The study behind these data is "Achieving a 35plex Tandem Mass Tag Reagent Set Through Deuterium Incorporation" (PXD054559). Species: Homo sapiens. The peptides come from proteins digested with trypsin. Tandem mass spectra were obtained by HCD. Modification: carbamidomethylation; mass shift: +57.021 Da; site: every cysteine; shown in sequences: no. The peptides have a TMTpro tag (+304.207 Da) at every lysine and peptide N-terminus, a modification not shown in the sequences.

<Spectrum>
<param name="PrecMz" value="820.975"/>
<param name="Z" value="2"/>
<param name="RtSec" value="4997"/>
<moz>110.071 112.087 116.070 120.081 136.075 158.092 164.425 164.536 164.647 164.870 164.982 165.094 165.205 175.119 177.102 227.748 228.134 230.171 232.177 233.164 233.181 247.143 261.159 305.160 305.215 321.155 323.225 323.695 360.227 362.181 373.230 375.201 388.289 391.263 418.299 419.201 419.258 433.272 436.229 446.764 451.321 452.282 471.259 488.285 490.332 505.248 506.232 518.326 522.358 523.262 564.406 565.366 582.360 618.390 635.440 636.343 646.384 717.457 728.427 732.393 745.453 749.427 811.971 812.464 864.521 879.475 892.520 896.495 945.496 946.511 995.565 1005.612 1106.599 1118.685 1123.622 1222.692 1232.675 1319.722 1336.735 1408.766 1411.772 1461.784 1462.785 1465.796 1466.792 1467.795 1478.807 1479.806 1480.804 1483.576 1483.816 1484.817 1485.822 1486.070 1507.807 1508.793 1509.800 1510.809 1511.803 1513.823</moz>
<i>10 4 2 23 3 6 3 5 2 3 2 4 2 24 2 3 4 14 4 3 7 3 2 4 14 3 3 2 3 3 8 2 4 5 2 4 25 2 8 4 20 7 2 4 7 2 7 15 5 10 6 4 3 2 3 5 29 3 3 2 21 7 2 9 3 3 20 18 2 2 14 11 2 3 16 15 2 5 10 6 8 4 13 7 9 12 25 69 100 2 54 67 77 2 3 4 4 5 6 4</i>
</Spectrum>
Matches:
  NVQVFLISGGFR (confident)
Monoisotopic mass: 1639.9371 Da | Share of listed intensity explained: 35% | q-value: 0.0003 | Source protein: Phosphoserine phosphatase (PSPH, P78330) | Taxon: Homo sapiens
Interpreted peaks:
y1	175.119
y4	436.229
y5	523.262
y6	636.343
y7	749.427
y8	896.495
y9	995.565
y10	1123.622
y11	1222.692
b1	419.258
b2	518.326
b3	646.384
b4	745.453
b5	892.520
b6	1005.612
b7	1118.685
y1-NH3	158.092
y2-NH3	305.160
y3-NH3	362.181
y4-NH3	419.201
y5-H2O	505.248
y5-NH3	506.232
y8-NH3	879.475
y10-NH3	1106.599
b4-NH3	728.427
a1	391.263
a2	490.332
a3	618.390
a4	717.457
a5	864.521
p-H2O^2+	811.971
p-NH3^2+	812.464
internal VFL	360.227
internal QVF	375.201
internal QVFL	488.285
immonium R-NH3	112.087
immonium F	120.081
whole tag	305.215